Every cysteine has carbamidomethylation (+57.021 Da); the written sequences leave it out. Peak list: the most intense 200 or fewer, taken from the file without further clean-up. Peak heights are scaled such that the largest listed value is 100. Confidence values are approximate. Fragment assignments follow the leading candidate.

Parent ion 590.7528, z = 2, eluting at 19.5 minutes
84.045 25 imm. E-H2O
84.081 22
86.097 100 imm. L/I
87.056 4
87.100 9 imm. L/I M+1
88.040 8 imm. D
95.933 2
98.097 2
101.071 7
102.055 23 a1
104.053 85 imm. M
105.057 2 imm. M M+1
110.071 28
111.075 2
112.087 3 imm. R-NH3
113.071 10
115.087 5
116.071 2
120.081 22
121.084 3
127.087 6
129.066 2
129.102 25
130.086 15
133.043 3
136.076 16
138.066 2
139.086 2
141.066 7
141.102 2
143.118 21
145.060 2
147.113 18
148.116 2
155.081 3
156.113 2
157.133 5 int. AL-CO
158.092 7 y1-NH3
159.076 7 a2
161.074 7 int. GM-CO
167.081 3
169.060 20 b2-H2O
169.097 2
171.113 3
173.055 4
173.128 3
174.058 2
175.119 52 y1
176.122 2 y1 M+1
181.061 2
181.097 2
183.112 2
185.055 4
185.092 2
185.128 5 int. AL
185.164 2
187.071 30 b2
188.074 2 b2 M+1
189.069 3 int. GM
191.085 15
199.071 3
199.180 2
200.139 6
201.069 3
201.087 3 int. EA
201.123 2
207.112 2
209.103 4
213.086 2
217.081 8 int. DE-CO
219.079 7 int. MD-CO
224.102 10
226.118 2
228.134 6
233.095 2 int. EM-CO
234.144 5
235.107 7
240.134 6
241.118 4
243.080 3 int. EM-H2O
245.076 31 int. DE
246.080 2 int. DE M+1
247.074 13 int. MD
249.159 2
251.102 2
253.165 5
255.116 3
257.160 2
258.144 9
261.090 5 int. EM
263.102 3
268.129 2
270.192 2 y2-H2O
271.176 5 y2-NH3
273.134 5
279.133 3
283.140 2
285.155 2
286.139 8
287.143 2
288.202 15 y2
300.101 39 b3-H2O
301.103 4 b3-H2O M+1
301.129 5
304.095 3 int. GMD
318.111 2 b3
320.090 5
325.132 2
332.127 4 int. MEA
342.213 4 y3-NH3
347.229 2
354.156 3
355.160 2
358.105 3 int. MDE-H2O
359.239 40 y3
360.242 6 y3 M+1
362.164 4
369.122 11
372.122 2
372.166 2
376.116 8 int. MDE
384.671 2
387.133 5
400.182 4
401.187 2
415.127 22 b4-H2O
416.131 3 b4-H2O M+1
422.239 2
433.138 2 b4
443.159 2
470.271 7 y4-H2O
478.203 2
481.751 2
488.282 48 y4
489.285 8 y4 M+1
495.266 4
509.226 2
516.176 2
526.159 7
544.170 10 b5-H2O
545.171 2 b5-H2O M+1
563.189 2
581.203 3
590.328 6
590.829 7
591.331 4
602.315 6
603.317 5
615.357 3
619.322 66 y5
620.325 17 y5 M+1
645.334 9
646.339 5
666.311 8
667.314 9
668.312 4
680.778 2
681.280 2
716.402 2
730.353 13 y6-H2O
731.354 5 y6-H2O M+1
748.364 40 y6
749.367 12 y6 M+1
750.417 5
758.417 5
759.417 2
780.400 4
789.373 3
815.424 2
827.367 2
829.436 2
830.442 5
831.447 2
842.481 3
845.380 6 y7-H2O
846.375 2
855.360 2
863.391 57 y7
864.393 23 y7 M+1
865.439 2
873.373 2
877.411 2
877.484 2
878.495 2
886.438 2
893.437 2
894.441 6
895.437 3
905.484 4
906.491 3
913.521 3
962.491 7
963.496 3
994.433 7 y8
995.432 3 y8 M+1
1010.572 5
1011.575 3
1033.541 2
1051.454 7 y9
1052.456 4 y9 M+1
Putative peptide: EGMDEMEALR
Reliability: near certain, 99%
Alternatives: none
Chemical formula: C46H77N13O19S2
Calculated mass: 1179.4900 Da
Precursor error: +0.9 ppm
Share of listed intensity explained: 60%
Cleavages seen: 9 of 9
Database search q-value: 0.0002
Residues the ladder does not order: none

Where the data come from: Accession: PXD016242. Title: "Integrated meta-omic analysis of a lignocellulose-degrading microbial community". Recorded for this sample: organism: SEM1b microbial consortium (Ruminiclostridium thermocellum, Coprothermobacter proteolyticus, Methanothermobacter thermautotrophicus and others); material: cells from culture; medium: spruce cellulose medium; time: 13 h. The protein sample was treated with trypsin for digestion. Precursors were fragmented using HCD; instrument: Q Exactive.